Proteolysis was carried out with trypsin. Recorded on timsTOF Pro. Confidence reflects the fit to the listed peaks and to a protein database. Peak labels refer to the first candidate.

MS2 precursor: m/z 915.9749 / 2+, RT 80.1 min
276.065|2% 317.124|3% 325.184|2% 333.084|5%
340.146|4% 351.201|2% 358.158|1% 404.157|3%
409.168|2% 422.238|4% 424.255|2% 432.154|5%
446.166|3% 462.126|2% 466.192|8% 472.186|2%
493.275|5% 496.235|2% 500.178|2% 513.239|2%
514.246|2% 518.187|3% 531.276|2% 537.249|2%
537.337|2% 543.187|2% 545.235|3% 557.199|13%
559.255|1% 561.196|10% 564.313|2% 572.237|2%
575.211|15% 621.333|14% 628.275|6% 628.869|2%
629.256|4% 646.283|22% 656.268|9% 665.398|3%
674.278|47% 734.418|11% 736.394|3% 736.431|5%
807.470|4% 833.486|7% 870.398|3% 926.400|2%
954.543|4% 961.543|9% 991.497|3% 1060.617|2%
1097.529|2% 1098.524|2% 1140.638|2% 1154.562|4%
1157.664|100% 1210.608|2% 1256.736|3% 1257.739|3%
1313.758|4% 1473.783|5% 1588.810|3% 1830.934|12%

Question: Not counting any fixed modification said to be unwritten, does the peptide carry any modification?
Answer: Yes. What should be reported: carbamidomethylation on C4.

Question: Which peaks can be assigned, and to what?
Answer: 351.201 is y3, 422.238 is y4, 493.275 is y5, 564.313 is y6, 621.333 is y7, 734.418 is y8, 833.486 is y9, 1256.736 is y13, 628.869 is y13(2+), 1313.758 is y14, 1473.783 is y15, 1588.810 is y16, 358.158 is b3, 518.187 is b4, 575.211 is b5, 1097.529 is b10, 1210.608 is b11, 340.146 is b3-H2O, 500.178 is b4-H2O, 557.199 is b5-H2O, 1830.934 is precursor, 325.184 is int GAPV, 333.084 is int DC[+57.0215]G, 446.166 is int LDC[+57.0215]G, 1098.524 is b10 M+1, 1257.739 is y13 M+1

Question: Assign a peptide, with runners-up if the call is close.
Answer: ELDC[+57.0215]GAPVRVLGAAAFGK
Match probability: 99%
Competing matches: none

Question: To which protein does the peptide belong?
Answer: Deleted in malignant brain tumors 1 protein-like (LOC122139373, A0A9Q9WYZ3, Cyprinus carpio), residues 257 to 274.

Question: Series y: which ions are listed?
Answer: y3, y4, y5, y6, y7, y8, y9, y13, y14, y15 and y16.

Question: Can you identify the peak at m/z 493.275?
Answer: The peak at m/z 493.275 is assigned to y5, which represents the last 5 residues (AAFGK), charge 1+.